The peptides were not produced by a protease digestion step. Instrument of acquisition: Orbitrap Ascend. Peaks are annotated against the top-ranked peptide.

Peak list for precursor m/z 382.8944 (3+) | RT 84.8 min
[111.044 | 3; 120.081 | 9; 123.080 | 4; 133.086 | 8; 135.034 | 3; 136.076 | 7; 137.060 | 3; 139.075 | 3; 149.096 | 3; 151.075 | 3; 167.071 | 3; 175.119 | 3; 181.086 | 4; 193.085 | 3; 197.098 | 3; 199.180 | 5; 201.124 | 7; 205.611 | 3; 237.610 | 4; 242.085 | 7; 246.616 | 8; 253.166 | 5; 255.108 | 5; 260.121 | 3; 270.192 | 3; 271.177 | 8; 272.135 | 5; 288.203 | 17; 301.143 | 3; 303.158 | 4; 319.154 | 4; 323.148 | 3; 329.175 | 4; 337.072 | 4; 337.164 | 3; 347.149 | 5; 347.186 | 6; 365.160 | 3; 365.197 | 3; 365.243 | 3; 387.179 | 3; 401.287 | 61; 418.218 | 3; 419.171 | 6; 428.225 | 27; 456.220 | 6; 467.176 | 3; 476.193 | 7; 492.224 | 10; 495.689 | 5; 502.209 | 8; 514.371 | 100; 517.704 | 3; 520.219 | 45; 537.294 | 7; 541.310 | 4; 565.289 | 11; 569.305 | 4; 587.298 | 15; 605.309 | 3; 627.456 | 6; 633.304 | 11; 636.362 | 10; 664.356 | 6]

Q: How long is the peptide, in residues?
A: Its length is 9 residues.

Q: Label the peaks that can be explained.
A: y2 +RL at 288.203, y3 +L at 401.287, y4 +L at 514.371, y5 +L at 627.456, b2 +DR at 272.135, b3 +M[Oxidation] at 419.171, b4 +T at 520.219, b5 +L at 633.304, y2-H2O at 270.192, y2-NH3 at 271.177, b2-NH3 at 255.108, b4-CH4SO at 456.220, b4-H2O at 502.209, b5-CH4SO at 569.305, a4 at 492.224, a5 at 605.309

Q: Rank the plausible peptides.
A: DRM[Oxidation]TLLLRL 99%

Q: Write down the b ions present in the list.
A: b2, b3, b4 and b5.